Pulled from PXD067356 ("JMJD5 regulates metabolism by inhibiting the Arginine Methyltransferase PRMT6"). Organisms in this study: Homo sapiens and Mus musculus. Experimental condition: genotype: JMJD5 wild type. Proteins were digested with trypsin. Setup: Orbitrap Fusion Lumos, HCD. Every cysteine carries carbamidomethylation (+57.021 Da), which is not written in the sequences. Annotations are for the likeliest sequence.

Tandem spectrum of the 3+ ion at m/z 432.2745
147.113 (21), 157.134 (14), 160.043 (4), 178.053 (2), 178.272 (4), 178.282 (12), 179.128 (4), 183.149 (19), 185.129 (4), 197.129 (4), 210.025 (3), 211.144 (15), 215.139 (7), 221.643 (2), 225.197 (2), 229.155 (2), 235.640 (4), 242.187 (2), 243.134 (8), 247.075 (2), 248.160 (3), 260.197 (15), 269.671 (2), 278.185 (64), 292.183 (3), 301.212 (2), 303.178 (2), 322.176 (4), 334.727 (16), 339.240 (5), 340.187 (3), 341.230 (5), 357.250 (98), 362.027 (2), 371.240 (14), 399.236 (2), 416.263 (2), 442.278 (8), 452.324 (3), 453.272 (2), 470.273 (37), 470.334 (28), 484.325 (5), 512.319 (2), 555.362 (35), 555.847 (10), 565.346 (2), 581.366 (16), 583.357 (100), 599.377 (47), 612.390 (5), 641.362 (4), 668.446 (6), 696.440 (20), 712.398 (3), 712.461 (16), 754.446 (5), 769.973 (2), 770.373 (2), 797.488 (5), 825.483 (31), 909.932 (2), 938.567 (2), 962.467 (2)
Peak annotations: 147.113 (y1), 157.134 (a2), 179.128 (y3^2+), 183.149 (int LP-CO), 185.129 (b2), 211.144 (int LP), 215.139 (int EI-CO), 235.640 (b4^2+), 242.187 (y2-H2O), 243.134 (int EI), 260.197 (y2), 292.183 (b5^2+), 322.176 (int ELP-H2O), 339.240 (y3-H2O), 340.187 (int ELP), 341.230 (b3), 357.250 (y3), 399.236 (int IRE), 442.278 (a4), 452.324 (y4-H2O), 453.272 (int IELP), 470.273 (b4), 470.334 (y4), 512.319 (int IREI), 555.362 (a5), 555.847 (y9^2+), 565.346 (b5-H2O), 581.366 (y5-H2O), 583.357 (b5), 599.377 (y5), 612.390 (y10^2+), 668.446 (a6), 696.440 (b6), 712.461 (y6), 797.488 (a7), 825.483 (b7), 938.567 (b8)
First choice: AIREIIELPLK [near certain, 99%]
Mods: none
Chemical formula: C60H107N15O16
Mass error: -0.3 ppm
Intensity explained: 78%